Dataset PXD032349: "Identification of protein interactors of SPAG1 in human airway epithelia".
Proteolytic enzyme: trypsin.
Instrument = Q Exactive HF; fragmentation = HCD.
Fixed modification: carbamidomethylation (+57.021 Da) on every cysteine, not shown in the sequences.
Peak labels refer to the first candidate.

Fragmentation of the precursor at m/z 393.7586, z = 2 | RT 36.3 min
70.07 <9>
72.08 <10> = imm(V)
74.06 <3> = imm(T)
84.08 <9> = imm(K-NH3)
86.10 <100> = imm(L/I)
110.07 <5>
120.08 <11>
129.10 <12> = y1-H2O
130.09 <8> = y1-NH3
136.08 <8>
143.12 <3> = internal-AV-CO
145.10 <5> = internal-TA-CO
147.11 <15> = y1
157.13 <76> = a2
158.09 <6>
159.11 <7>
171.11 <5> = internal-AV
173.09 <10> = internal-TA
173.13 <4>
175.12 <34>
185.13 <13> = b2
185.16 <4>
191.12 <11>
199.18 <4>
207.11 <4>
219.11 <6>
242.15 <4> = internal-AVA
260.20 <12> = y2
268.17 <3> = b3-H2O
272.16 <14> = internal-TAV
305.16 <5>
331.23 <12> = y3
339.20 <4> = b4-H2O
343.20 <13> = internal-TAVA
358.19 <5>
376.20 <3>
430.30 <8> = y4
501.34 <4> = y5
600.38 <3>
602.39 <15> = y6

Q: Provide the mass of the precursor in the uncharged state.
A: Applying (m/z − 1.00728) × 2 yields 785.503 Da.

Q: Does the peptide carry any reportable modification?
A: No modifications to list.

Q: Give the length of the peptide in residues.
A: It contains 8 residues.

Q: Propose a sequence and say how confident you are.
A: AITAVALK
Reliability: 98%

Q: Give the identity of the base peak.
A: Peak m/z 86.10 -> imm(L/I): the immonium ion of leucine or isoleucine.